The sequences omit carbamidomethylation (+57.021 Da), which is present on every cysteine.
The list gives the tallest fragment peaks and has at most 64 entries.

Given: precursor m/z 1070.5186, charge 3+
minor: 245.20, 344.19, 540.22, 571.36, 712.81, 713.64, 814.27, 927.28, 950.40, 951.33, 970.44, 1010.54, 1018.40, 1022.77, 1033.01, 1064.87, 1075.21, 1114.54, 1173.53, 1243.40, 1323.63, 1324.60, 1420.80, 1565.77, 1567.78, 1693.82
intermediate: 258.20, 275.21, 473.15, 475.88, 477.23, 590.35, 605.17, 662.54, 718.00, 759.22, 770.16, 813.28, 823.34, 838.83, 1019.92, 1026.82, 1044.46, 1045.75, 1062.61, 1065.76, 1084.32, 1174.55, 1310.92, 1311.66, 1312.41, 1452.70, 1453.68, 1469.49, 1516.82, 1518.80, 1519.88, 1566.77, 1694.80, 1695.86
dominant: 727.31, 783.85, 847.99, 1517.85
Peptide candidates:
- DRWINAGHEEDELKPFVEPELDISDQK | 99%
Mass error: +0.8 ppm | Share of listed intensity explained: 41% | Bonds covered: 14 of 26 | From protein: MAP/microtubule affinity-regulating kinase 3 (MARK3, P27448) | Protein's organism: Homo sapiens | Precursor neutral mass: 3208.534 Da
Fragment annotation:
ion	m/z
y2	275.21
y4	477.23
y5	590.35
y9	1044.46
y10	1173.53
y13	1516.82
y13^2+	759.22
y14^2+	823.34
b4	571.36
b7	813.28
b8	950.40
b8^2+	475.88
b9^2+	540.22
b10^2+	605.17
b11	1323.63
b11^2+	662.54
b12	1452.70
b12^2+	727.31
b13	1565.77
b14	1693.82
b22^2+	1310.92
y2-NH3	258.20
b9-NH3	1062.61
b14-NH3^2+ or b14-H2O^2+	838.83
p-H2O^3+	1064.87
b11 iso1	1324.60
b12 iso1	1453.68

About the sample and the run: The study covers Homo sapiens and Human coronavirus OC43. Experimental condition: strain: HEK293; material: cells. The proteins had been digested by trypsin. The instrument was Orbitrap Fusion Lumos, and the fragmentation method was HCD. Fragment masses are of low resolution, good to about 0.5 m/z.